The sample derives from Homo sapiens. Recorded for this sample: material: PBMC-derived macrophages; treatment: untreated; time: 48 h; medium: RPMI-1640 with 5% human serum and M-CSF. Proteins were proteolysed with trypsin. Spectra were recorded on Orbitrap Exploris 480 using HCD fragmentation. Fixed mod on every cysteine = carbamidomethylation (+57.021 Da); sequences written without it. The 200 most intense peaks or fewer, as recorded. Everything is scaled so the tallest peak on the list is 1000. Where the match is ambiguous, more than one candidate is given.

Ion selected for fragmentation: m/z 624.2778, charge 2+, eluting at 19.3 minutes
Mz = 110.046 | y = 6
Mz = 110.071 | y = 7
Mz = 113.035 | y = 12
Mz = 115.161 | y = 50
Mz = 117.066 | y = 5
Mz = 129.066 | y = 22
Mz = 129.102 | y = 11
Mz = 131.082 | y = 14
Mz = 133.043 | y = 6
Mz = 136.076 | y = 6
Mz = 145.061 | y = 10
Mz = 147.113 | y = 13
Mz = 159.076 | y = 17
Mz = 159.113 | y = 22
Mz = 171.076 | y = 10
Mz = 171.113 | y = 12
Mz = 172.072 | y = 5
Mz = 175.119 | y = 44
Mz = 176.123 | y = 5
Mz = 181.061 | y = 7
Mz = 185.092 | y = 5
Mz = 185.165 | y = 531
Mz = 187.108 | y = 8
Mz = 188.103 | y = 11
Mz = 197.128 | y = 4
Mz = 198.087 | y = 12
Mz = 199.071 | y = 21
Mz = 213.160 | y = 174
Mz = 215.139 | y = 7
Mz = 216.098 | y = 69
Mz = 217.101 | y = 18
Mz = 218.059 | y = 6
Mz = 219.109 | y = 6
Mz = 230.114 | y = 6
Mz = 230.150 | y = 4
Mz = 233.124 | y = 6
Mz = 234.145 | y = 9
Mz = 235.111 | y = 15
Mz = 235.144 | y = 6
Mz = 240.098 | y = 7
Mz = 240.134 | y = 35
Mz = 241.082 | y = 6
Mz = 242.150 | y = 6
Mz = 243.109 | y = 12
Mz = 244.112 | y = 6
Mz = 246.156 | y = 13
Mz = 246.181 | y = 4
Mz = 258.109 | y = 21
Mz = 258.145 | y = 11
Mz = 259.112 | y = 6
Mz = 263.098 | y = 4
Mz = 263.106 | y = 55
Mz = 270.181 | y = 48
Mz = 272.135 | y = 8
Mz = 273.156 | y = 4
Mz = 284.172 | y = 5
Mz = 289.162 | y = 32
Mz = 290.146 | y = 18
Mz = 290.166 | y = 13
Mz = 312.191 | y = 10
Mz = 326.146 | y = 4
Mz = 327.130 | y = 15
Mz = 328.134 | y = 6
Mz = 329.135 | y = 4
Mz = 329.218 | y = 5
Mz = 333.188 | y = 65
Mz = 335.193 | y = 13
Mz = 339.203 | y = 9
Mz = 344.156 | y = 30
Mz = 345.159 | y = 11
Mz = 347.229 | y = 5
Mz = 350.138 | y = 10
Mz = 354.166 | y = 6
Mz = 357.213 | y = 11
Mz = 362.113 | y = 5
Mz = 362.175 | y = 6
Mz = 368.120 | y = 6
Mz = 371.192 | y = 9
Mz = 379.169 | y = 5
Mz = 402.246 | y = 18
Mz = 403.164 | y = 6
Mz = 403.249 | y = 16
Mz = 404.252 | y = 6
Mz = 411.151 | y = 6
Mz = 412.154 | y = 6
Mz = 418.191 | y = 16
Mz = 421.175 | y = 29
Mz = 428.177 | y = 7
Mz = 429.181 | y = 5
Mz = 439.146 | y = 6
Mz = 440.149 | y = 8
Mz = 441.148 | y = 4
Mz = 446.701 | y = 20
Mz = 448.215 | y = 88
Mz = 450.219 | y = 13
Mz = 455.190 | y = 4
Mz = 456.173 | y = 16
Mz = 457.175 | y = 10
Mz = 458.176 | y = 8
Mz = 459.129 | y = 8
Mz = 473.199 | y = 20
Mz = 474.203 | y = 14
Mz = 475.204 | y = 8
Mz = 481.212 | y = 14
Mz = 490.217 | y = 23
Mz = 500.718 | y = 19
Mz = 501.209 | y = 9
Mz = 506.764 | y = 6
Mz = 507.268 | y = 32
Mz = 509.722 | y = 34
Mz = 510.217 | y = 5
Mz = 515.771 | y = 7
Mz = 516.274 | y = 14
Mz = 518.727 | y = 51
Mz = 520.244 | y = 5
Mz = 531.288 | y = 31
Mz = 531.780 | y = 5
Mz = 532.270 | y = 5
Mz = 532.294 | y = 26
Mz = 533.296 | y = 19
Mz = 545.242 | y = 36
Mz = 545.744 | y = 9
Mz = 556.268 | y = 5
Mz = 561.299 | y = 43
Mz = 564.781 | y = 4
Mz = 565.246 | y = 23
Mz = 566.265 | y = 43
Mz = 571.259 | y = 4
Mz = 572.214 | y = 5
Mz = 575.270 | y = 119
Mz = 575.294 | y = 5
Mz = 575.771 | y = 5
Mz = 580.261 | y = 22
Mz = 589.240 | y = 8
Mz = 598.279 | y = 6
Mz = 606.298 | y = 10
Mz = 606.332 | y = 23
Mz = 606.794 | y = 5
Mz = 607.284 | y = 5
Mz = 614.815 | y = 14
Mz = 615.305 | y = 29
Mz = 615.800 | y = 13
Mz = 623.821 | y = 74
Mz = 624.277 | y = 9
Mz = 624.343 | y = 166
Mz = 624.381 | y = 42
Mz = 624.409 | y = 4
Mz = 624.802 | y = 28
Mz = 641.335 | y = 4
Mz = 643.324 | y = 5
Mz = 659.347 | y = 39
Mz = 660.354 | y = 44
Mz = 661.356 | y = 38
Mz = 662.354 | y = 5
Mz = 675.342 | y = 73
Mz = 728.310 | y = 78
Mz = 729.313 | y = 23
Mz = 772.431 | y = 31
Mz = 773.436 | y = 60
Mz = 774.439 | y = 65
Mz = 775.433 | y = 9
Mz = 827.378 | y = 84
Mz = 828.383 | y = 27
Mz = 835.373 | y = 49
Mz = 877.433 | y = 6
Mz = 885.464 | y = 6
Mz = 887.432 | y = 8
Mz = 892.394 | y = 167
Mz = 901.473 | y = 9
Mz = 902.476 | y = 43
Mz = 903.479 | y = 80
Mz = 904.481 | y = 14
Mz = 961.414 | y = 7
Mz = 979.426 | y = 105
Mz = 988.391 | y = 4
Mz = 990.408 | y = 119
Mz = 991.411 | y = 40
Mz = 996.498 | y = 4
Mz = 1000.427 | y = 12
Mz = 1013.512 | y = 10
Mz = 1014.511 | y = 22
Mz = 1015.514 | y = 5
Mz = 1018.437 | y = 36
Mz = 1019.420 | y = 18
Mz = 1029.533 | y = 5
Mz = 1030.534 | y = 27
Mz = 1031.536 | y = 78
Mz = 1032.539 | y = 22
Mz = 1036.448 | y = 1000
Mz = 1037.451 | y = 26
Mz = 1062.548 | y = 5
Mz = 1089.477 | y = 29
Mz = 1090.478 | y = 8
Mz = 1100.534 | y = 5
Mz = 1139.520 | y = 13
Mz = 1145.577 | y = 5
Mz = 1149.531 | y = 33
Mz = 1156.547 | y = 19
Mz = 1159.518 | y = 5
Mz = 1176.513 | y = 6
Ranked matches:
* ASVM[Dioxidation]VYDDTSK - about even
Labelled peaks: 129.102 y1-H2O, 131.082 a2, 136.076 Y immonium, 147.113 y1, 159.076 b2, 230.150 a3, 234.145 y2, 240.134 b3-H2O, 258.145 b3, 335.193 y3, 403.164 b4-H2O, 421.175 b4, 450.219 y4, 520.244 b5, 545.242 y9²⁺, 545.744 y9²⁺ M+1, 565.246 y5, 624.277 prec²⁺, 728.310 y6, 729.313 y6 M+1, 827.378 y7, 828.383 y7 M+1, 990.408 y8, 991.411 y8 M+1, 1089.477 y9, 1090.478 y9 M+1, 1176.513 y10